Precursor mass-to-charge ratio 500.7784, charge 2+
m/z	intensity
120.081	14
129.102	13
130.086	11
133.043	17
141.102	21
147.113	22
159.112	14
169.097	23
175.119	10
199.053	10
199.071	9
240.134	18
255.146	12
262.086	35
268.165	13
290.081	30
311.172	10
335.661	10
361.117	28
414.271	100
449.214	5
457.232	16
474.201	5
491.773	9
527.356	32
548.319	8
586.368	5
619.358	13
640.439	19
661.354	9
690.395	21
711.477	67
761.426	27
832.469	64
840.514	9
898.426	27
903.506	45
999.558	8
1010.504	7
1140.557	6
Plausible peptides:
#1 C(cam)EAILPGIK	high, 99%
Monoisotopic mass: 999.5423 Da
Error: -0.1 ppm
Share of listed intensity explained: 50%
Neutral mass: 999.542 Da
Residues whose order the peaks leave open: P6-I8
Assigned peaks:
120.081	14	?
129.102	13	y1-18
130.086	11	y1-17
133.043	17	a1
141.102	21	?
147.113	22	y1
159.112	14	?
169.097	23	?
175.119	10	?
199.053	10	?
199.071	9	?
240.134	18	?
255.146	12	?
262.086	35	a2
268.165	13	int. LPG
290.081	30	b2
311.172	10	?
335.661	10	?
361.117	28	b3
414.271	100	y4
449.214	5	?
457.232	16	?
474.201	5	b4
491.773	9	precursor-18^2
527.356	32	y5
548.319	8	?
586.368	5	?
619.358	13	?
640.439	19	y6
661.354	9	?
690.395	21	?
711.477	67	y7
761.426	27	?
832.469	64	?
840.514	9	y8
898.426	27	?
903.506	45	?
999.558	8	?
1010.504	7	?
1140.557	6	?

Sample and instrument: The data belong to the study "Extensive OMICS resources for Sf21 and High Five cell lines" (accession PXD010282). Species in the dataset: Spodoptera frugiperda and Trichoplusia ni. Experimental condition: strain: High Five; material: cells; extract: tryptic peptides, high pH reversed-phase prefractionated; method: MaxQuant Andromeda peak list, HCD FTMS. The digestion used trypsin. Peaks come from MaxQuant's processed lists, in which most multiply charged fragments are given as 1+.